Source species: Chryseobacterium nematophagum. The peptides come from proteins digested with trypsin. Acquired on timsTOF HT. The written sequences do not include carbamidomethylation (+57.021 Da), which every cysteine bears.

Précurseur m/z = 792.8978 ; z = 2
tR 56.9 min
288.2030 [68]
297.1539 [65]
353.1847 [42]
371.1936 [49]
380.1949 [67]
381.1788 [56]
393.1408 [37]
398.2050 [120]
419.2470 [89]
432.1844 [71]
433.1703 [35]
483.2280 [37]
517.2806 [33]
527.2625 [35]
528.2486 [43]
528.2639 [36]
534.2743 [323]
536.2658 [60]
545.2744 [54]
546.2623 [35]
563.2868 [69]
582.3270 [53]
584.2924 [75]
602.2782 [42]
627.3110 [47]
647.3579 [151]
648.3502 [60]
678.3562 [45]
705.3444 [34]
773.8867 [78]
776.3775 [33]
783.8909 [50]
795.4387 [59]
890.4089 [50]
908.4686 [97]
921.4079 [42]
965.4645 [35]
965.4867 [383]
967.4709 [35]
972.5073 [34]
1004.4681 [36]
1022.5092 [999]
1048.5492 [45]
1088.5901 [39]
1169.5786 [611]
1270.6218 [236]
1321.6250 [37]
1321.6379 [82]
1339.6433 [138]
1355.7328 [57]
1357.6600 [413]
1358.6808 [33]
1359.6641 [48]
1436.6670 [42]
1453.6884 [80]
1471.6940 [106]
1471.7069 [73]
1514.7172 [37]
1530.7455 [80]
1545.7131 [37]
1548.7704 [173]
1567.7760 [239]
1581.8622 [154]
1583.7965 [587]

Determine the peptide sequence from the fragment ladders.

Precursor neutral mass is 1583.781 Da (m/z 792.8978, charge state 2+).

y series, C-terminal end first, starting from the mass of water plus a proton (19.018):
y2 288.2030: +269.1852 = a gap, perhaps L/I + R
y3 419.2470: +131.0440 = M
y4 534.2743: +115.0273 = D
y5 647.3579: +113.0836 = L/I
y7 908.4686: +261.1107 = a gap, perhaps F + N
y8 965.4867: +57.0181 = G
y9 1022.5092: +57.0225 = G
y10 1169.5786: +147.0694 = F
y11 1270.6218: +101.0432 = T
y12 1357.6600: +87.0382 = S
y13 1471.6940: +114.0340 = N
Subtracting the last y ion from MH+: 113.09 = L/I

Together the steps give LNSTFGG(261.1107 Da)LDM(269.1852 Da), with each open stretch written as its mass. L = Leu or Ile.

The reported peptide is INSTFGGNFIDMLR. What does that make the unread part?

NF weighs 261.111, for the gap of 261.1107.
LR weighs 269.185, for the gap of 269.1852.
Its calculated mass is 1583.777 Da, and the precursor gives 1583.781.

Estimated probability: 99%
Annotated peaks: y(2) (288.20) | b(3)-H2O (297.15) | b(4)-H2O (398.21) | y(3) (419.25) | y(4) (534.27) | b(5)-H2O (545.27) | b(5)-NH3 (546.26) | b(5) (563.29) | y(11)-NH3++ (627.31) | y(5) (647.36) | parent-H2O++ (783.89) | y(7) (908.47) | b(9)-NH3 (921.41) | y(8) (965.49) | y(9) (1022.51) | y(10) (1169.58) | y(11) (1270.62) | y(12)-H2O (1339.64) | y(12) (1357.66) | y(13)-H2O (1453.69) | y(13) (1471.69)